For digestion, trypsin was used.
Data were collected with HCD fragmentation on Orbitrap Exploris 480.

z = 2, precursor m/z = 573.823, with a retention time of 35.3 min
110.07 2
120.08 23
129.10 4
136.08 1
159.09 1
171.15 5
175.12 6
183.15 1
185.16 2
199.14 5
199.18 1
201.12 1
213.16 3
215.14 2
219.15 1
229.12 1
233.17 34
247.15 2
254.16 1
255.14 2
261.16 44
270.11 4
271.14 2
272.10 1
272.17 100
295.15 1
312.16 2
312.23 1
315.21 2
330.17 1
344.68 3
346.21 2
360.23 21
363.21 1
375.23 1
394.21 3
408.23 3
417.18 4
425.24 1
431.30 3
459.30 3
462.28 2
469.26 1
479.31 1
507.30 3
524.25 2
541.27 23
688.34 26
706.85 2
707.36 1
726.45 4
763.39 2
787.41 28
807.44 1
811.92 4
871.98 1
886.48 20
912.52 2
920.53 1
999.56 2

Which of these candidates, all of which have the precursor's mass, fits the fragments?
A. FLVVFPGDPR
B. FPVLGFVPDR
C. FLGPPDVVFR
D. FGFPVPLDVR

Candidate A.

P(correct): 99%
Fragment assignments: 175.12 = y1+, 272.17 = y2+, 541.27 = y5+, 271.14 = y5++, 688.34 = y6+, 344.68 = y6++, 787.41 = y7+, 886.48 = y8+, 999.56 = y9+, 261.16 = b2+, 360.23 = b3+, 459.30 = b4+, 254.16 = y2-H2O+, 255.14 = y2-NH3+, 524.25 = y5-NH3+, 233.17 = a2+, 431.30 = a4+, 171.15 = internal VV-CO, 185.16 = internal LV-CO, 199.14 = internal VV, 213.16 = internal LV, 219.15 = internal VF-CO, 247.15 = internal VF, 270.11 = internal PGD, 312.23 = internal LVV, 346.21 = internal VVF, 417.18 = internal FPGD, 120.08 = imm F